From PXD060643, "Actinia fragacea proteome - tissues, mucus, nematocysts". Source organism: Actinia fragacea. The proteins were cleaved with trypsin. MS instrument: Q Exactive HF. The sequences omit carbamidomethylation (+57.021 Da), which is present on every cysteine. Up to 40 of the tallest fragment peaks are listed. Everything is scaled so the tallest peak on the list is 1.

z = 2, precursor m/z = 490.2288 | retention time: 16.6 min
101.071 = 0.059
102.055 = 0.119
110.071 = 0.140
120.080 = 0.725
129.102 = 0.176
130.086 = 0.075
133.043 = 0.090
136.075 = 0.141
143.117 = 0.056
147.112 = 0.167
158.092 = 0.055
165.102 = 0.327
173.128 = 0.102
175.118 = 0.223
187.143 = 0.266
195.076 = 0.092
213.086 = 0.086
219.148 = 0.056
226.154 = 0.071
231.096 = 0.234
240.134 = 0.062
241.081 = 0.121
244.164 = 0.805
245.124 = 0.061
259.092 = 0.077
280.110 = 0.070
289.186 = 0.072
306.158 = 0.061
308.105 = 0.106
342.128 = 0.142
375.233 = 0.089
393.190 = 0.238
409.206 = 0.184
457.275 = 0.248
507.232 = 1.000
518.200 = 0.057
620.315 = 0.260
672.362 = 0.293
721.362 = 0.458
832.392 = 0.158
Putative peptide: EETINSMR
Estimated confidence: firm
Alternative assignments: none close
Elemental formula: C38H66N12O16S
Calculated monoisotopic mass: 978.4440 Da
Mass error: -1.0 ppm
Assignments:
175.118 y1
306.158 y2
393.190 y3
507.232 y4
620.315 y5
721.362 y6
259.092 b2
158.092 y1-NH3
832.392 y7-H2O
241.081 b2-H2O
342.128 b3-H2O
102.055 a1
231.096 a2